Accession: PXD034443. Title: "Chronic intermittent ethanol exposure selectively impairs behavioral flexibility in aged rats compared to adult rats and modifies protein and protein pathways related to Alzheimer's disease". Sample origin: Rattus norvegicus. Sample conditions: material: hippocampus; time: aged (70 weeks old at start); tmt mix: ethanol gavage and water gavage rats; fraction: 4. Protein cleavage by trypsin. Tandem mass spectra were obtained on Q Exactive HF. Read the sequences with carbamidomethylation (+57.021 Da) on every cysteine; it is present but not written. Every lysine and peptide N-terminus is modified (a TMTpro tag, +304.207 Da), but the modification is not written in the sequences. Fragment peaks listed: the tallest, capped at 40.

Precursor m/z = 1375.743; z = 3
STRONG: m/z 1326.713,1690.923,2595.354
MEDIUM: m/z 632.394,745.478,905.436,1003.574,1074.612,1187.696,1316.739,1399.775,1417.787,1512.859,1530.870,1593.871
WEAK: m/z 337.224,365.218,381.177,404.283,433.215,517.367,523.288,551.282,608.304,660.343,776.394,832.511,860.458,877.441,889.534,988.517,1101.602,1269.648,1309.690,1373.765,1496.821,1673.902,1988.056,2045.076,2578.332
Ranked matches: {"VLDLSGNALETLPPGEGLGPAEPPGLPQLQSLNLSGNR": "99%"}
Mods: only the fixed ones | Formula: C175[13C]7H299N47[15N]2O59 | Explained intensity: 89% | Bond coverage: 23 of 37 | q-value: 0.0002
Peak assignments:
ion	m/z
y16	1690.923
y26	2595.354
y12	1326.713
b8	1074.612
b12-H2O	1512.859
b11	1417.787
b12	1530.870
b11-H2O	1399.775
b9	1187.696
b10	1316.739
b7	1003.574
b4	745.478
y15	1593.871
b3	632.394
b5	832.511
y8	860.458
y26-NH3	2578.332
y16-NH3	1673.902
y6	660.343
y9	988.517
LPPG internal	365.218
PPGEGL internal	551.282
b1	404.283
y10	1101.602
PPGE internal	381.177
y14	1496.821
y4	433.215
b6	889.534
y20	2045.076
b2	517.367
y19	1988.056
y12-NH3	1309.690